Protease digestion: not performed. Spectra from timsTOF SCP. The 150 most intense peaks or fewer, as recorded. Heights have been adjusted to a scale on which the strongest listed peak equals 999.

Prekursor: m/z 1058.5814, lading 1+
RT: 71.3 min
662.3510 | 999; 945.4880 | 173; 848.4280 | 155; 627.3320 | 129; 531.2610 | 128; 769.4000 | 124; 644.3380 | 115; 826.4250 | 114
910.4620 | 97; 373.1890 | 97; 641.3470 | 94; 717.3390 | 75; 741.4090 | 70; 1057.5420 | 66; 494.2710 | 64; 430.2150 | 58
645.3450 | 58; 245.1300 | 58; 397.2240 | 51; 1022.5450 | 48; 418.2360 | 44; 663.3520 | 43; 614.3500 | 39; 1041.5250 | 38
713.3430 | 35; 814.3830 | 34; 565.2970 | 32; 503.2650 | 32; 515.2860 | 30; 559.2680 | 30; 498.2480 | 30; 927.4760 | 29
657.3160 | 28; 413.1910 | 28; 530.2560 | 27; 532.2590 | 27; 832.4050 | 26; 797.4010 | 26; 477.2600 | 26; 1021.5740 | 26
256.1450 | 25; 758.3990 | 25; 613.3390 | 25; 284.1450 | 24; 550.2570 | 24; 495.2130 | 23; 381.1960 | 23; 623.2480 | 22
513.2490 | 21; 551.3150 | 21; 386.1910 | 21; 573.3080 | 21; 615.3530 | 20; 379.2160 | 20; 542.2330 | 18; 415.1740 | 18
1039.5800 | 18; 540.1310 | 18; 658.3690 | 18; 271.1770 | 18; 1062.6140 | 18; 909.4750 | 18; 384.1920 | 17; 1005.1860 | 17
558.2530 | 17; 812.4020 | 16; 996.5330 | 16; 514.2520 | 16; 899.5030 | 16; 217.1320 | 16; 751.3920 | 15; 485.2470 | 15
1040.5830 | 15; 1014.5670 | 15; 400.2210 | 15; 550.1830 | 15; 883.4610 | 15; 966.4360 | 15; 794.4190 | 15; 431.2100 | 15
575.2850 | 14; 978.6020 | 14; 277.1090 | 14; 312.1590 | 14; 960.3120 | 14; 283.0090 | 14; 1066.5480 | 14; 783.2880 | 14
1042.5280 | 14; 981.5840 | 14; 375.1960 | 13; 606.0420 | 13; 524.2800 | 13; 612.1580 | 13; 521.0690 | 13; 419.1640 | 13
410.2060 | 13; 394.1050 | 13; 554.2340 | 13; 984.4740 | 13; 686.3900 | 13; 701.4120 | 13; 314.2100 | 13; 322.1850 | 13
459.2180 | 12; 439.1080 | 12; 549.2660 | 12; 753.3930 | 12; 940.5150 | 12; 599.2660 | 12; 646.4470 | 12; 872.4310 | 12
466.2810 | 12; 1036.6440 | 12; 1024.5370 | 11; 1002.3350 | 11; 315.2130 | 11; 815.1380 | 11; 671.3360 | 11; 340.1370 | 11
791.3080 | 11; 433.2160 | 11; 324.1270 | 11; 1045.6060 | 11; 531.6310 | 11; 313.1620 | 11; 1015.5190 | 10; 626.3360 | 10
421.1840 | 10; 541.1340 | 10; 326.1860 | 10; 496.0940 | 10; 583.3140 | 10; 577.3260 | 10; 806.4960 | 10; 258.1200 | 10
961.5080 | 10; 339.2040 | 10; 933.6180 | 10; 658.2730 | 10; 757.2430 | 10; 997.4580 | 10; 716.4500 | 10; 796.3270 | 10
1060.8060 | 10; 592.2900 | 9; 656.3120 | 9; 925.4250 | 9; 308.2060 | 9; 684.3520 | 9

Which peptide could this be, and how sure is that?
LPWPFQGTI
Match confidence: 99%
Alternatives: none

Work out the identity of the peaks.
- 217.13: internal PF-CO
- 245.13: internal PF
- 373.19: internal PFQ
- 381.20: internal PWP
- 397.22: b3
- 400.22: y4-H2O
- 418.24: y4
- 430.22: internal PFQG
- 431.21: internal WPF
- 466.28: a4
- 494.27: b4
- 531.26: internal PFQGT
- 532.26: internal PFQGT+i
- 559.27: internal WPFQ
- 565.30: y5
- 641.35: b5
- 644.34: y6-H2O
- 645.35: y6-H2O+i
- 656.31: internal PWPFQ
- 662.35: y6
- 663.35: y6+i
- 713.34: internal PWPFQG
- 741.41: a6
- 751.39: b6-H2O
- 769.40: b6
- 826.43: b7
- 848.43: y7
- 909.48: b8-H2O
- 910.46: b8-NH3
- 927.48: b8
- 945.49: y8
- 1041.53: precursor-NH3
- 1042.53: precursor-NH3+i

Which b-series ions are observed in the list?
b3, b4, b5, b6, b7 and b8.